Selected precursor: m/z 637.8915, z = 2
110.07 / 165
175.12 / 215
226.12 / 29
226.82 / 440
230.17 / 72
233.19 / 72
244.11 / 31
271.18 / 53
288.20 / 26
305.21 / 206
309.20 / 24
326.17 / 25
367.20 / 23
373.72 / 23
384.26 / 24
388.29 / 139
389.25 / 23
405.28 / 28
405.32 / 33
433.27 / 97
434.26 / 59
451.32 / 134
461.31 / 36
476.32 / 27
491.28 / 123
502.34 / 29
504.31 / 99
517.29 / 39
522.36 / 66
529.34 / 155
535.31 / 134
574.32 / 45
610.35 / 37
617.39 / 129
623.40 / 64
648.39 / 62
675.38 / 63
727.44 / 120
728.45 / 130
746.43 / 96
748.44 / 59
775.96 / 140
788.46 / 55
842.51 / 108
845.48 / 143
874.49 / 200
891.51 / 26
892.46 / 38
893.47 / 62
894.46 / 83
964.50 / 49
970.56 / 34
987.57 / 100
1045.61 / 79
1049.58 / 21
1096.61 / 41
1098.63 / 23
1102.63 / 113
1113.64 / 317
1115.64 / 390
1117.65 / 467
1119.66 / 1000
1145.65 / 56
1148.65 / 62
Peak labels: 175.12 is y1, 271.18 is y2-NH3, 288.20 is y2, 305.21 is tag ion, 384.26 is y3-NH3, 405.28 is a1, 433.27 is b1, 504.31 is b2, 529.34 is y4, 617.39 is b3, 746.43 is b4, 842.51 is y7, 874.49 is b5, 970.56 is b6-NH3, 987.57 is b6
Likeliest peptide: [TMTpro]-QAIEQLIR [confident, 99%]
Chemical formula: C50[13C]7H100N14[15N]2O16
Precursor mass error: +0.4 ppm
Explained intensity: 22%
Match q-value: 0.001
Neutral mass: 1273.768 Da
Stretches of unproven order: none

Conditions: Protein cleavage by trypsin. Run on Orbitrap Fusion Lumos.